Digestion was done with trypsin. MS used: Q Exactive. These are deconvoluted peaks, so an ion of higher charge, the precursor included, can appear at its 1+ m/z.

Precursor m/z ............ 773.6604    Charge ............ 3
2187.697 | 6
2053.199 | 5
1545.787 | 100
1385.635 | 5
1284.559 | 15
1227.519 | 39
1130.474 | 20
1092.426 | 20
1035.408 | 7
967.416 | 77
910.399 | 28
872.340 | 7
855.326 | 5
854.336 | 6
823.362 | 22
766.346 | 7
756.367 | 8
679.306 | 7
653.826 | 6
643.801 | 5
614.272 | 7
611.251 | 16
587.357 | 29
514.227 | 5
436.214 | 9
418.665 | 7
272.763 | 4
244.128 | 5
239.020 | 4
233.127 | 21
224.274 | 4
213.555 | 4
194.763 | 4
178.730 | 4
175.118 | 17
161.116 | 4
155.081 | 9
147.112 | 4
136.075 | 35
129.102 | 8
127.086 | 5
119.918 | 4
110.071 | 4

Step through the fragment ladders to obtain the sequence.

The uncharged mass of the precursor at m/z 773.6604 (3+) is 2317.959 Da.

The y series is read from the C-terminus and starts from water plus a proton (19.018):
y1 175.118: +156.100 = R
y 436.214: +261.096 = maybe C(+57.02) + T, or F + N, or M(+15.99) + N; order not shown
y 679.306: +243.092 = maybe D + Q, or E + N, or G + W; order not shown
y 766.346: +87.040 = S
y 823.362: +57.016 = G
y 910.399: +87.037 = S
y 967.416: +57.017 = G
y 1130.474: +163.058 = Y
y 1227.519: +97.045 = P
y 1284.559: +57.040 = G
Interval from the last y ion to the full peptide (MH+): 1034.41 = residues left unassigned

b ladder, read from the N-terminal end, beginning with a proton (1.007):
b 611.251: +610.244 = residues left unassigned
b 872.340: +261.089 = maybe C(+57.02) + T, or M(+15.99) + N; order not shown
b 1035.408: +163.068 = Y
b 1092.426: +57.018 = G

Putting the steps together: [gap 610.244][gap 261.089]YGPYGSGS[gap 243.092][gap 261.096]R. This is not a full sequence.

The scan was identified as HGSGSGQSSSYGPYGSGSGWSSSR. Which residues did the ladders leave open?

610.244 Da is HGSGSGQ, whose residues add up to 610.246.
261.089 Da is SSS, whose residues add up to 261.096.
243.092 Da is GW, whose residues add up to 243.101.
261.096 Da is SSS, whose residues add up to 261.096.
Total: 2317.958 Da calculated, 2317.959 Da from the precursor.

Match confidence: 99%
Assigned peaks:
  110.071 imm H
  127.086 internal GP-CO
  136.075 imm Y
  155.081 internal GP
  175.118 y1
  436.214 y4
  611.251 b7
  614.272 y12²⁺
  679.306 y6
  766.346 y7
  823.362 y8
  854.336 b10-H2O
  855.326 b10-NH3
  872.340 b10
  910.399 y9
  967.416 y10
  1035.408 b11
  1092.426 b12
  1130.474 y11
  1227.519 y12
  1284.559 y13